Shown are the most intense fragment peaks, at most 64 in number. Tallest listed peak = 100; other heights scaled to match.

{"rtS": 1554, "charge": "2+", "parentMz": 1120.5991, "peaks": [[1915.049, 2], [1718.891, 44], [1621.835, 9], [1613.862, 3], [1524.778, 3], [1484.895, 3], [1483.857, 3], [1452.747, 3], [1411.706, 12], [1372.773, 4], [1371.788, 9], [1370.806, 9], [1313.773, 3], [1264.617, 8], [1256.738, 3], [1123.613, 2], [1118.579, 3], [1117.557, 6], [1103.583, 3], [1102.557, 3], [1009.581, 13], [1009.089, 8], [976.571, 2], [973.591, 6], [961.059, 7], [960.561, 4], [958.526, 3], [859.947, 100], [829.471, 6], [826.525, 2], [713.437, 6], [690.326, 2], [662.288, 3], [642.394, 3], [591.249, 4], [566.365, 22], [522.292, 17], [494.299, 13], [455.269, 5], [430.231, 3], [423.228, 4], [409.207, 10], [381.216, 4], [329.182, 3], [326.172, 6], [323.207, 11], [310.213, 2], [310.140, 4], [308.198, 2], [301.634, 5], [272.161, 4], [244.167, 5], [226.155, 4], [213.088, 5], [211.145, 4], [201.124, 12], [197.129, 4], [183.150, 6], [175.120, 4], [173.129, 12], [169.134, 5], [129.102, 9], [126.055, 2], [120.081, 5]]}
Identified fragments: 175.120 (y1 +R) | 1117.557 (y13) | 1264.617 (y14 +F) | 1524.778 (y16 +IF) | 1621.835 (y17 +P) | 1718.891 (y18 +P) | 859.947 (y18 2+) | 211.145 (b2 +IP) | 326.172 (b3 +D) | 423.228 (b4 +P) | 522.292 (b5 +V) | 829.471 (b8 +PPI) | 1123.613 (b10 +FF) | 1411.706 (b14) | 958.526 (b9-H2O) | 183.150 (a2) | 494.299 (a5) | 169.134 (int. PV-CO) | 173.129 (int. TV-CO) | 197.129 (int. PV) | 201.124 (int. TV) | 213.088 (int. PD) | 272.161 (int. TVA) | 308.198 (int. PPI) | 310.140 (int. PDP) | 329.182 (int. AGTV) | 409.207 (int. PDPV) | 455.269 (int. PPIF) | 120.081 (immonium F)
Ranking:
1) IPDPVPPIFFGGSSPAAGTVASR - very likely
Calculated monoisotopic mass: 2239.1637 Da | Intensity explained: 64% | Bond coverage: 11 of 22 | Neutral mass: 2239.184 Da | Order not shown by the fragments: I1-P2, G11-S14, P15-S22

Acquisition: Protein digestion was performed with trypsin. Fragmentation by HCD; spectra measured on Q Exactive HF.